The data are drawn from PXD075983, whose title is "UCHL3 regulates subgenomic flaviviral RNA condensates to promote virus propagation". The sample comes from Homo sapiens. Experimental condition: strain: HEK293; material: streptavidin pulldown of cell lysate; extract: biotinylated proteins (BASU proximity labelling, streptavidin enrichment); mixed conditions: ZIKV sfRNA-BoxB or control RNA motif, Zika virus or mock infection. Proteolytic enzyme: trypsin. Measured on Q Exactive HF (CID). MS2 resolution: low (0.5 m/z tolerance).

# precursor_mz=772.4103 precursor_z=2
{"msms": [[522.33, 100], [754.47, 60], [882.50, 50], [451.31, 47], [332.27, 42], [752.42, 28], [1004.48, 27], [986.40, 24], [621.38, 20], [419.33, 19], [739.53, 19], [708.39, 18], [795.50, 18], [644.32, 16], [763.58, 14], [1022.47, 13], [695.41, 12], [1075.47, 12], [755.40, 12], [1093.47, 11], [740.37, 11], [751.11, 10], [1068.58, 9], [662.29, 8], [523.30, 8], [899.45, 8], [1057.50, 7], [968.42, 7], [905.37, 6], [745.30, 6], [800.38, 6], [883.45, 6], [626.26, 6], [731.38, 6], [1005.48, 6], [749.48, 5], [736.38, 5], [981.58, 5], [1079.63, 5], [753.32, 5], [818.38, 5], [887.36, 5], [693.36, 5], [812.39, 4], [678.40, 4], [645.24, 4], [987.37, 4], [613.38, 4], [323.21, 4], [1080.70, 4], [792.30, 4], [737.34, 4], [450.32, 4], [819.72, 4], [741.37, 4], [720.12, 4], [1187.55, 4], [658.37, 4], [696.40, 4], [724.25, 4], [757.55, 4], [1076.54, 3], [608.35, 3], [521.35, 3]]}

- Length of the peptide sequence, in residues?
  It contains 13 residues.

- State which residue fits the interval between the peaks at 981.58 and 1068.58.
  The gap amounts to 87.00; the matching residue is serine (S) at residue mass 87.03.

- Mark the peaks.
  451.31,y1
522.33,y2
621.38,y3
708.39,y4
795.50,y5
882.50,y6
981.58,y7
1068.58,y8
678.40,y11++
662.29,b7
1022.47,b11
1093.47,b12
644.32,b7-H2O
731.38,b8-H2O
818.38,b9-H2O
905.37,b10-H2O
1004.48,b11-H2O
1075.47,b12-H2O
763.58,precursor-H2O++
523.30,y2 iso1
645.24,b7-H2O iso1
883.45,y6 iso1
1005.48,b11-H2O iso1
1076.54,b12-H2O iso1

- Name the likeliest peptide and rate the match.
  TSSEASVSSSVAK[+304.2071], 0.99

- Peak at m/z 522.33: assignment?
  At m/z 522.33: y2, corresponding to the last 2 residues (AK), charge 1+.

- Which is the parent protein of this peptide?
  CDKN2A-interacting protein (CDKN2AIP, Q9NXV6), residues 323 to 335.